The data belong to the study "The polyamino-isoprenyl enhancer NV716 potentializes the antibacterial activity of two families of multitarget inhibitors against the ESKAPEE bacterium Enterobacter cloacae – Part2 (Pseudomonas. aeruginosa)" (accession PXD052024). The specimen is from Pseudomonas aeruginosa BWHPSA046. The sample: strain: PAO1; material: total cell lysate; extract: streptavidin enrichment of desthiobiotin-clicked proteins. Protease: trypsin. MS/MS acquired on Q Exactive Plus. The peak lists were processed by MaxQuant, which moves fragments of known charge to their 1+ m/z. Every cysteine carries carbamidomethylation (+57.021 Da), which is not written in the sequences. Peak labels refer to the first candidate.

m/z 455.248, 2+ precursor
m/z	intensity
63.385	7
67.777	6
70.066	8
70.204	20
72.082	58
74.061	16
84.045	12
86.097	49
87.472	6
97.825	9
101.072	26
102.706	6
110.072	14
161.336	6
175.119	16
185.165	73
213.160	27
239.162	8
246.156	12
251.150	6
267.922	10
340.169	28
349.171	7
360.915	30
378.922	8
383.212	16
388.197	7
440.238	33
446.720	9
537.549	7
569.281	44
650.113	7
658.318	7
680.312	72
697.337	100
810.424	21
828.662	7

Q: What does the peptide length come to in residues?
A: Residues: 8.

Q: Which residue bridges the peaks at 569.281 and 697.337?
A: The gap amounts to 128.056; the matching residue is glutamine (Q) at residue mass 128.059.

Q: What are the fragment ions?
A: {"175.119": "y(1) +R", "246.156": "y(2) +A", "383.212": "y(3) +H", "440.238": "y(4) +G", "569.281": "y(5) +E", "697.337": "y(6) +Q", "349.171": "y(6)^2+", "810.424": "y(7) +L", "213.160": "b(2) +VL", "680.312": "y(6)-17", "340.169": "y(6)-18^2+", "185.165": "a(2)", "72.082": "V immonium", "84.045": "E-18 immonium", "86.097": "L/I immonium", "101.072": "Q immonium", "110.072": "H immonium"}

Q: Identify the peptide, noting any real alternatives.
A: {"VLQEGHAR": "firm"}

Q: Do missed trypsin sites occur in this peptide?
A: No.

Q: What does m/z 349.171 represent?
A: The ion y(6)^2+ accounts for m/z 349.171: the last 6 residues (QEGHAR), charge 2+.